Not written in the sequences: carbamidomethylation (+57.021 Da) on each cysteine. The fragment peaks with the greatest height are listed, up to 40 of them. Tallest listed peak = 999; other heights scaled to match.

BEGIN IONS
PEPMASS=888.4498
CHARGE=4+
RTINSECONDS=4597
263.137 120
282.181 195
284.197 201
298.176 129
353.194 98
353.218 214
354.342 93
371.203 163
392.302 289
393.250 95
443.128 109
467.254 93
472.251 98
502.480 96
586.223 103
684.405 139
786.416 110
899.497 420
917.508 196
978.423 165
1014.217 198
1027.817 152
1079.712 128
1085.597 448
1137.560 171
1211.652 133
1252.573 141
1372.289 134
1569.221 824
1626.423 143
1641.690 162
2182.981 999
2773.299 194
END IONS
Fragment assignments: y3+ +HSK at 371.203 | y4+ +T at 472.251 | y6+ +VL at 684.405 | y10+ at 1137.560 | y14+ at 1641.690 | y19+ at 2182.981 | b3+ +GIL at 284.197 | b9+ at 917.508 | b11+ +PA at 1085.597 | y3-H2O+ at 353.194 | y17-NH3++ at 978.423 | b8-H2O+ at 786.416 | b9-H2O+ at 899.497 | IPA internal at 282.181 | SIP internal at 298.176 | PAIA internal at 353.218
Ranked matches:
#1 GILFGQTSIPAIAVPLSLMNCDDHSNDVLTHSK (fairly confident)
Modifications: only the fixed ones | Precursor error: +3.0 ppm | Bond coverage: 9 of 32 | Protein's organism: Schistosoma mansoni | Precursor neutral mass: 3549.770 Da

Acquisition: The sample was obtained from Schistosoma mansoni. Sample conditions: material: esophageal fragment; time: adult, 45 days after mouse infection. Proteolysis: trypsin.